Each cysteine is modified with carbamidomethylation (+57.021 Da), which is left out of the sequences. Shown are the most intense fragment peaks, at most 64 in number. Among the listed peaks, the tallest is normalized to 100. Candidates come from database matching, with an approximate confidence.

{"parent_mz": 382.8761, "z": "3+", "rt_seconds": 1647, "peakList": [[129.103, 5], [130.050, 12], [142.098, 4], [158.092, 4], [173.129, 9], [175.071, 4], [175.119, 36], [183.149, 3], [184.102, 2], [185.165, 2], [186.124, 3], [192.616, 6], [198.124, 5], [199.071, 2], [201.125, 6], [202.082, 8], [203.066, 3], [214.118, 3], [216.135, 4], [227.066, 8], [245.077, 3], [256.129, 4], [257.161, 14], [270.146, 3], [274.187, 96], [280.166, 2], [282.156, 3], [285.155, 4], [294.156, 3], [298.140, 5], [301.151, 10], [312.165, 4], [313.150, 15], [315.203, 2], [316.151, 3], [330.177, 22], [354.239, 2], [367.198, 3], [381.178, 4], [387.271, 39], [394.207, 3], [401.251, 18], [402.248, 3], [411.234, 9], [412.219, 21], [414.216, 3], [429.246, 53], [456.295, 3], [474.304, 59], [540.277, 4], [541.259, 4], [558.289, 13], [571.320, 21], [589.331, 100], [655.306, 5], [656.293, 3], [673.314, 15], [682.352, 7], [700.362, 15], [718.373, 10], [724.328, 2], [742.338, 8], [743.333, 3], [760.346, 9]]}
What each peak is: 175.119: y1+ +R, 274.187: y2+ +V, 387.271: y3+ +I, 474.304: y4+ +S, 589.331: y5+ +D, 718.373: y6+ +E, 216.135: b2+ +KS, 330.177: b3+ +N, 429.246: b4+ +V, 558.289: b5+ +E, 673.314: b6+ +D, 760.346: b7+ +S, 158.092: y1-NH3+, 257.161: y2-NH3+, 456.295: y4-H2O+, 571.320: y5-H2O+, 700.362: y6-H2O+, 198.124: b2-H2O+, 312.165: b3-H2O+, 313.150: b3-NH3+, 411.234: b4-H2O+, 412.219: b4-NH3+, 540.277: b5-H2O+, 541.259: b5-NH3+, 655.306: b6-H2O+, 656.293: b6-NH3+, 742.338: b7-H2O+, 401.251: a4+, 173.129: internal SI-CO, 175.071: internal DS-CO, 186.124: internal NV-CO, 201.125: internal SI, 202.082: internal SN, 203.066: internal DS, 214.118: internal NV, 227.066: internal ED-H2O, 245.077: internal ED, 298.140: internal DSI-H2O, 301.151: internal SNV, 316.151: internal DSI
Rank 1: KSNVEDSIVR (confidence 99%)
PTMs: none | Molecular formula: C47H83N15O18 | Share of listed intensity explained: 88% | Protein: Cullin-5 (CUL5, Q93034) | Order not fixed by the main ion series: K1-S2

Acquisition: This sample is of Homo sapiens origin. The digest was prepared with trypsin. Precursor fragmentation: HCD.